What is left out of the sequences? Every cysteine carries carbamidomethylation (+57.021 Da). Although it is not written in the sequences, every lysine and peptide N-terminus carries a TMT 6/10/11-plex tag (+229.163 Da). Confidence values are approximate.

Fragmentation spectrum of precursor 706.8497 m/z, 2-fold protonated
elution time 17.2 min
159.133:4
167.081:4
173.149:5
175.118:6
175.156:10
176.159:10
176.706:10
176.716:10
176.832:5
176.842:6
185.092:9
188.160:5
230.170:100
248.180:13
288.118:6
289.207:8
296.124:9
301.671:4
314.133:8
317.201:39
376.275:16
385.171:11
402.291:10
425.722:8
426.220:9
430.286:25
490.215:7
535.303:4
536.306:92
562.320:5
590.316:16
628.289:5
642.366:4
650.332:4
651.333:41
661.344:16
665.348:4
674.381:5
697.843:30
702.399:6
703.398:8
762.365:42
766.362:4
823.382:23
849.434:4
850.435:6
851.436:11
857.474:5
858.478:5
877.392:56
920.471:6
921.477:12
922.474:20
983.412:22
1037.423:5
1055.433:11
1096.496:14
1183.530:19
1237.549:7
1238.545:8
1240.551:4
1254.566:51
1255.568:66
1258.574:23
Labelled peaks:
- 230.170: cleaved tag
- 289.207: a1
- 317.201: b1
- 376.275: y1
- 402.291: a2
- 430.286: b2
- 536.306: y2
- 562.320: a3
- 590.316: b3
- 651.333: y3
- 697.843: precursor-H2O 2+
- 762.365: b5
- 766.362: y4
- 823.382: y5
- 877.392: b6
- 983.412: y6
- 1037.423: b7
- 1096.496: y7
Leading candidate: SLCGDDCK
Match probability: 0.99
Theoretical neutral mass: 1411.6841 Da | Precursor mass error: +0.5 ppm | Backbone bonds with an ion: 7 of 7 | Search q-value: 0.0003 | Measured neutral mass: 1411.685 Da

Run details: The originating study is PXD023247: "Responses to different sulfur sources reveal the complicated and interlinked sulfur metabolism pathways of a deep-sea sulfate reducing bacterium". Origin (species): Oceanidesulfovibrio marinus. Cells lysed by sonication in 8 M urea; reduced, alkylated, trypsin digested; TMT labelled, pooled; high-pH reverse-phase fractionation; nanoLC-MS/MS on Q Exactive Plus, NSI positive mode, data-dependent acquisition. Experimental condition: run type: fraction series; strain: CS1; material: cells. The protease used was trypsin. Note that the data were acquired on Q Exactive Plus with HCD fragmentation.